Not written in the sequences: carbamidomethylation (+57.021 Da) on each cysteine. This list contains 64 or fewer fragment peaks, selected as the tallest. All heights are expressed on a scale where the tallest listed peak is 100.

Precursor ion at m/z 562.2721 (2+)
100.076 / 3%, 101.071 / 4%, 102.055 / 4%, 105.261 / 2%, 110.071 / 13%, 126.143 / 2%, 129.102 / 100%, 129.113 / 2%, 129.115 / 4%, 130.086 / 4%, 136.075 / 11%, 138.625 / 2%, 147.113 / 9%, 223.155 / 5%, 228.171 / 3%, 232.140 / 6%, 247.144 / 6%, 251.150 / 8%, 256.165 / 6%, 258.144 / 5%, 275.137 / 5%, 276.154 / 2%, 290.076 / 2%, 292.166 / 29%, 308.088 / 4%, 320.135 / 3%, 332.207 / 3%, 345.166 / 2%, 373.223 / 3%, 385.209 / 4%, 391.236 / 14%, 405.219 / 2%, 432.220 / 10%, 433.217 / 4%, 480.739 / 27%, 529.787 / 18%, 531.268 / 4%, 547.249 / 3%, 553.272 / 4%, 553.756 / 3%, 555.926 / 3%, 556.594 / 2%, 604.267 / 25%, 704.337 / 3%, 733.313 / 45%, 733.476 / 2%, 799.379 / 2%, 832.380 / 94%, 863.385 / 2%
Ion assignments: y2 +GR (232.140), y4 +AE (432.220), y5 +D (547.249), y6 +G (604.267), y7 +E (733.313), y8 +V (832.380), y9^2+ +K (480.739), b2 +YK (292.166), b3 +V (391.236), b2-NH3 (275.137), b3-H2O (373.223), p-H2O^2+ (553.272), p-NH3^2+ (553.756), internal KV (228.171), Imm-E (102.055), Imm-R (129.113), Imm-Y (136.075)
Candidate: YKVEGDAEGR, 99%
Modifications: none
Calculated monoisotopic mass: 1122.5306 Da
Error: -0.8 ppm
Intensity explained: 55%
Backbone bonds with an ion: 7 of 9
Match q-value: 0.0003
Source protein: Valine--tRNA ligase (valS, A0A412YI93)
Position in protein: 202-211
Observed mass: 1122.530 Da

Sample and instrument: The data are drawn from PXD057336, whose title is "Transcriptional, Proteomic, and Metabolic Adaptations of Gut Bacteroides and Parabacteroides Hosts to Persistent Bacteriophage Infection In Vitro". The proteins were cleaved with trypsin. Setup: Orbitrap Exploris 480, HCD.